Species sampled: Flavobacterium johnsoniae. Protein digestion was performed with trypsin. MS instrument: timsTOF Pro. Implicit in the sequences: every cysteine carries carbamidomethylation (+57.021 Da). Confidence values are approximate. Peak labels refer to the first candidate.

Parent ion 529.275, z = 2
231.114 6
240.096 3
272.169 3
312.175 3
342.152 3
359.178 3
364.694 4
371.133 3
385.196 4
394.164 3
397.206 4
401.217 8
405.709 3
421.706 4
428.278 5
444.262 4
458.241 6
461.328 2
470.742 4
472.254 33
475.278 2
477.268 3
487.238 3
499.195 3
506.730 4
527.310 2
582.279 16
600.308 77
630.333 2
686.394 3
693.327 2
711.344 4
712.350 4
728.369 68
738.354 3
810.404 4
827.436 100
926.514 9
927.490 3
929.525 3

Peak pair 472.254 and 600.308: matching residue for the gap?
Gap 128.054: glutamine (Q), residue mass 128.059.

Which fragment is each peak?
{"y3": 401.217, "y4": 472.254, "y5": 600.308, "y6": 728.369, "y6(2+)": 364.694, "y7": 827.436, "y8": 926.514, "b2": 231.114, "b4": 458.241, "y6-17": 711.344, "y7-17": 810.404, "y7-17(2+)": 405.709, "b3-18": 312.175}

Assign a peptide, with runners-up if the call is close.
MVVQQAPER
Estimated confidence: 99%
Runners-up: none found